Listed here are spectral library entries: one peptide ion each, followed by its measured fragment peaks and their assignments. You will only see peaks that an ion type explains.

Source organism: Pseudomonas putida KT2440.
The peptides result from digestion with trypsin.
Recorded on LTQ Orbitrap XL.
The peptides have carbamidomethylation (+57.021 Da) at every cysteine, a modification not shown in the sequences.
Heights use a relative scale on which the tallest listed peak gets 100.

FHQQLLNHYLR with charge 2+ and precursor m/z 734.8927
	285.134  100 "b2"
	1184.652  59 "y9"
	175.119  42 "y1"
	1056.593  28 "y8"
	257.140  19 "a2"
	661.357  19 "y10^2+"
	413.192  16 "b3"
	110.071  14 "imm. H"
	584.318  12 "y9-17^2+"
	815.456  10 "y6"
	702.364  8 "y5"
	1167.616  8 "y9-17"
	726.378  7 "p-17^2+"
P(correct): 99%

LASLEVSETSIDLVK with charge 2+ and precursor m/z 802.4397
	991.530  100 "y9"
	1090.602  64 "y10"
	201.123  46 "int. SL"
	185.128  45 "b2"
	1219.643  42 "y11"
	272.160  40 "b3"
	254.150  37 "b3-18"
	173.129  21 "int. SL-28"
	147.113  19 "y1"
	129.102  18 "y1-18"
	330.167  14 "int. SLE"
	775.461  13 "y7"
	157.133  12 "a2"
	229.118  12 "int. EV"
	474.292  6 "y4"
	904.504  6 "y8"
P(correct): 99%

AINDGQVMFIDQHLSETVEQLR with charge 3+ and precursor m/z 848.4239
	923.456  100 "y15^2+"
	961.497  82 "y8"
	185.128  75 "b2"
	972.998  69 "y16^2+"
	1180.568  61 "y20^2+ M+1"
	1074.577  52 "y9"
	1180.069  27 "y20^2+"
	857.933  24 "y14^2+"
	175.118  23 "y1"
	1454.742  23 "y12"
	230.076  22 "int. ND"
	1065.530  12 "y18^2+"
	1123.046  10 "y19^2+"
P(correct): 90%